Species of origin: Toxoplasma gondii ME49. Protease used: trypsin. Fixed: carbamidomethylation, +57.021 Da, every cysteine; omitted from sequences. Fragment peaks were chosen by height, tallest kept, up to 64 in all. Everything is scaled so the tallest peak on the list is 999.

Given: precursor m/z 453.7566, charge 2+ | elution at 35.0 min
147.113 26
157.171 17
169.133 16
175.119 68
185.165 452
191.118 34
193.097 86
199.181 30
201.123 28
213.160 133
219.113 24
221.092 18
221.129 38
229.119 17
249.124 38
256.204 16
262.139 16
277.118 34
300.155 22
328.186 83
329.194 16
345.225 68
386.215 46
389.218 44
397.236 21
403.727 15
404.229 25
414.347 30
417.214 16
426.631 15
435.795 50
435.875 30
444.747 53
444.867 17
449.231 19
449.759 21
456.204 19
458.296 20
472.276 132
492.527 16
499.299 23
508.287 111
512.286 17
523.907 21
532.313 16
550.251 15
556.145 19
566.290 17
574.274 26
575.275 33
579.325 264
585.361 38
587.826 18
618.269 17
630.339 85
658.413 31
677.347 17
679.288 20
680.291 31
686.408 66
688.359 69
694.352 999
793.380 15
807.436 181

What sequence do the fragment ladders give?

Neutral precursor mass: 905.499 Da, from m/z 453.7566 at charge 2+.

The y ions, taken from the C-terminus, build up from water plus a proton (19.018):
y1 175.119: +156.101 = R
y3 345.225: +170.106 = a gap that fits A + V, or G + L/I (order open)
y4 508.287: +163.062 = Y
y5 579.325: +71.038 = A
y6 694.352: +115.027 = D
y7 807.436: +113.084 = L/I
Beyond the last y ion, up to the whole peptide (MH+): 99.07 = V

Take a proton (1.007) as the start and read the b series from the N-terminus:
b2 213.160: +212.153 = a gap that fits L/I + V (order open)
b3 328.186: +115.026 = D

Together the steps give VLDAY[170.106 Da]R, with each open stretch written as its mass. Each L may be isoleucine.

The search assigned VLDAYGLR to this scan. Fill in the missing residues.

GL accounts for the 170.106 gap (calc. 170.106).
The peptide's calculated mass is 905.497 Da.

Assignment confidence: secure, 99%
Peak assignments: {"175.119": "y1", "185.165": "a2", "193.097": "internal YG-28", "201.123": "internal LD-28", "213.160": "b2", "221.092": "internal YG", "229.119": "internal LD", "300.155": "internal LDA", "328.186": "b3", "345.225": "y3", "444.747": "parent-18^2+", "508.287": "y4", "579.325": "y5", "694.352": "y6", "807.436": "y7"}